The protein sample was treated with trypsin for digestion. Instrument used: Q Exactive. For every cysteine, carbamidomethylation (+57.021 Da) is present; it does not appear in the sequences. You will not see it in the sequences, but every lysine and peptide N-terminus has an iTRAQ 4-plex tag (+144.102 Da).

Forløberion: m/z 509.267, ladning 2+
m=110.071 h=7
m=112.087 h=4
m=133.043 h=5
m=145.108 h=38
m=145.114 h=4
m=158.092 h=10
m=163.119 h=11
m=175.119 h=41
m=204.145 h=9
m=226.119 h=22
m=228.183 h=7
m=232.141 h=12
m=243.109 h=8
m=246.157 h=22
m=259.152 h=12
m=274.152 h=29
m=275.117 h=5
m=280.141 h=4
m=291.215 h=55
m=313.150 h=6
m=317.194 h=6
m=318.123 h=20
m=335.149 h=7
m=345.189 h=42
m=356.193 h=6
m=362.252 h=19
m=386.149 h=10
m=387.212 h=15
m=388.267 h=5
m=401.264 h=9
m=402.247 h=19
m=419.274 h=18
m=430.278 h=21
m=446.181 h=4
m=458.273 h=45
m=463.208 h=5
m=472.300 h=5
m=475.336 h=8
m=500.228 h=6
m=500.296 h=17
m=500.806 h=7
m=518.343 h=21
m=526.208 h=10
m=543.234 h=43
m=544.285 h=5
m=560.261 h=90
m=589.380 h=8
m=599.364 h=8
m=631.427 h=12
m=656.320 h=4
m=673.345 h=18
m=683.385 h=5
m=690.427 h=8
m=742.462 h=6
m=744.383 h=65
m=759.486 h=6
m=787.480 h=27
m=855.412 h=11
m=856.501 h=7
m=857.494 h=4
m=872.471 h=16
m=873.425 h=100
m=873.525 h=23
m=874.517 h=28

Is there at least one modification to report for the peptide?
No modification to report.

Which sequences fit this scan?
EALPQCR
ID confidence: 0.99

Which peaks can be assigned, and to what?
  175.119 y1
  335.149 y2
  463.208 y3
  560.261 y4
  673.345 y5
  744.383 y6
  274.152 b1
  345.189 b2
  458.273 b3
  683.385 b5
  158.092 y1-NH3
  318.123 y2-NH3
  446.181 y3-NH3
  543.234 y4-NH3
  656.320 y5-NH3
  246.157 a1
  317.194 a2
  430.278 a3
  226.119 PQ internal
  386.149 PQC internal
  112.087 Imm-R-NH3
  133.043 Imm-C(cam)
  145.108 cleaved tag

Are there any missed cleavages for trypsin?
No missed sites.

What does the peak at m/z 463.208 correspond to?
mz=463.208; ion=y3; description=the last 3 residues (QCR), charge 1+